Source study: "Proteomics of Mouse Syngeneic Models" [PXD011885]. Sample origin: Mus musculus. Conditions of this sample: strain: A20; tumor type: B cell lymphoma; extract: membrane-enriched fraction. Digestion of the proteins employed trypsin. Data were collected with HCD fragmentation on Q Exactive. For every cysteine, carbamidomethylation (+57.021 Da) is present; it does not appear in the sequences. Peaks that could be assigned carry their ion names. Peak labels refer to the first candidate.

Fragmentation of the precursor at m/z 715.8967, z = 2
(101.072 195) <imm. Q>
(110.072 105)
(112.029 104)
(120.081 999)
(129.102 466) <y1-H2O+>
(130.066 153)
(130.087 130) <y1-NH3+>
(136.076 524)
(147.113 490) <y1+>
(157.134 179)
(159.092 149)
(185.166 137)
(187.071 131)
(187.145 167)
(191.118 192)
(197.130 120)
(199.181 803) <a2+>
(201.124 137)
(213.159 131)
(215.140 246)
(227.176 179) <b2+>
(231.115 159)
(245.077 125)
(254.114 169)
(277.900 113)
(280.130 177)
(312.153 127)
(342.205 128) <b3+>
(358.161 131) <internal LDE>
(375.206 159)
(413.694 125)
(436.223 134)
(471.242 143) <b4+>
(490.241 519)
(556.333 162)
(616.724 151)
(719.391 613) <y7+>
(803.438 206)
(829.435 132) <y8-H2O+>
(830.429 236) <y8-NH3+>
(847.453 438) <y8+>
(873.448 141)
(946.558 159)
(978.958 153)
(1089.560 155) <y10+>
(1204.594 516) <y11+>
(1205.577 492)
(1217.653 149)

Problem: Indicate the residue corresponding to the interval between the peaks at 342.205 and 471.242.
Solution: Spacing 129.037 -> glutamate (E), residue mass 129.043.

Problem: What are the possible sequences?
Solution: ILDEIQGSLSEVK
Confidence: 99%
Not ruled out: n/a

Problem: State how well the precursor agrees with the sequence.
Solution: Calculated m/z: 715.8905; error: +8.7 ppm.

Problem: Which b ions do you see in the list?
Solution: b2, b3 and b4.